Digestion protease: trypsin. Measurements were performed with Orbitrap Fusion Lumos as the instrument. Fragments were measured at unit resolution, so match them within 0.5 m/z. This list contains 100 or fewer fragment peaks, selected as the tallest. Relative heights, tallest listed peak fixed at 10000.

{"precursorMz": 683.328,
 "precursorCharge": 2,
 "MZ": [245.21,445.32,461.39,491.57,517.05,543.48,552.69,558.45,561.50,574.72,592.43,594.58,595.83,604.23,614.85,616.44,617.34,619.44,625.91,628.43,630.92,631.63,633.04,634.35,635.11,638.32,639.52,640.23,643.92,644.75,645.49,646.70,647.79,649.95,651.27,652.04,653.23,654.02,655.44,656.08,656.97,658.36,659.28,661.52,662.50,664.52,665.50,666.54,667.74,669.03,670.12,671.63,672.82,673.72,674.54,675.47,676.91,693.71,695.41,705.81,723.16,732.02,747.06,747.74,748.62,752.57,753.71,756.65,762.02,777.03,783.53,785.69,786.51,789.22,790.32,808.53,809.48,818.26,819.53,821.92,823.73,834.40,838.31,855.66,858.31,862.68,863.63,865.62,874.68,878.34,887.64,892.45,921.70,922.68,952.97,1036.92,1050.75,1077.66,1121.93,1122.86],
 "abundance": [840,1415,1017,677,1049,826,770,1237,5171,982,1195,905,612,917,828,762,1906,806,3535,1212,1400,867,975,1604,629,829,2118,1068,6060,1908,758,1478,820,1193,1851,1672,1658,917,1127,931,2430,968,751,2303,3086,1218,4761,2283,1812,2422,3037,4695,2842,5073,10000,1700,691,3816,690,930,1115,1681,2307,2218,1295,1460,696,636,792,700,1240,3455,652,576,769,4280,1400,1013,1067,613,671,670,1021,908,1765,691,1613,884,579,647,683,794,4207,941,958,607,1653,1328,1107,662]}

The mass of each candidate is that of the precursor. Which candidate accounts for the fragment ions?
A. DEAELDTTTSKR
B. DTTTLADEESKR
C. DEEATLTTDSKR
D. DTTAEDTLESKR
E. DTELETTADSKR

(A)
b and y ions that find a matching peak: 15 for A, 3 for B, 9 for C, 3 for D and 4 for E.

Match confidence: 99%
Peak identities: 245.21 b2, 445.32 b4, 491.57 y4, 558.45 b5, 561.50 y10++, 592.43 y5, 625.91 y11++, 645.49 a6, 655.44 b6-H2O, 674.54 precursor-H2O++, 693.71 y6, 756.65 b7-H2O, 808.53 y7, 809.48 y7 isotope, 921.70 y8, 922.68 y8 isotope, 1050.75 y9, 1121.93 y10, 1122.86 y10 isotope